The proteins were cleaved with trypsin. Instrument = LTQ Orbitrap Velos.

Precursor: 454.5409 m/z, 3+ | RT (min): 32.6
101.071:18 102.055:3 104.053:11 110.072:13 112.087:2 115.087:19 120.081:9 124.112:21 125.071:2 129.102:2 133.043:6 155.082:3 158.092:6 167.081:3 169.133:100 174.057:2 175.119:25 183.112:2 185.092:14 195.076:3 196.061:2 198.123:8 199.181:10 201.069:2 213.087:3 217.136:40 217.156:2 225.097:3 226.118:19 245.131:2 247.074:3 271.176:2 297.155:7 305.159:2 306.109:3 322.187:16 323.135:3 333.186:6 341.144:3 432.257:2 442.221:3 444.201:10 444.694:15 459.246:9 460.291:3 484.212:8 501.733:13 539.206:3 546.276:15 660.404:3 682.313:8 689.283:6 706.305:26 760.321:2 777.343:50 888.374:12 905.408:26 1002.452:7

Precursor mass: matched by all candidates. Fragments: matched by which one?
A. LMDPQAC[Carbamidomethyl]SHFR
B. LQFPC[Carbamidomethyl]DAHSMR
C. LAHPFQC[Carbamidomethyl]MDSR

Option A. Ion matches (b and y): 10 for A, 1 for B and 2 for C.

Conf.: 99%
Peak annotations: [(777.343, "y6"), (217.136, "a2"), (905.408, "y7"), (706.305, "y5"), (175.119, "y1"), (226.118, "internal-PQ"), (101.071, "Q immonium"), (322.187, "y2"), (444.694, "y7-NH3++"), (546.276, "y4"), (185.092, "internal-DP-CO"), (501.733, "y8++"), (110.072, "H immonium"), (888.374, "y7-NH3"), (104.053, "M immonium"), (444.201, "y7-H2O++"), (120.081, "F immonium"), (459.246, "y3"), (198.123, "internal-PQ-CO"), (297.155, "internal-PQA"), (1002.452, "y8"), (133.043, "C(cam) immonium"), (158.092, "y1-NH3"), (689.283, "y5-NH3"), (442.221, "y3-NH3"), (247.074, "internal-MD"), (341.144, "internal-DPQ"), (213.087, "internal-DP"), (225.097, "internal-SH"), (760.321, "y6-NH3"), (245.131, "b2"), (305.159, "y2-NH3"), (112.087, "R-NH3 immonium")]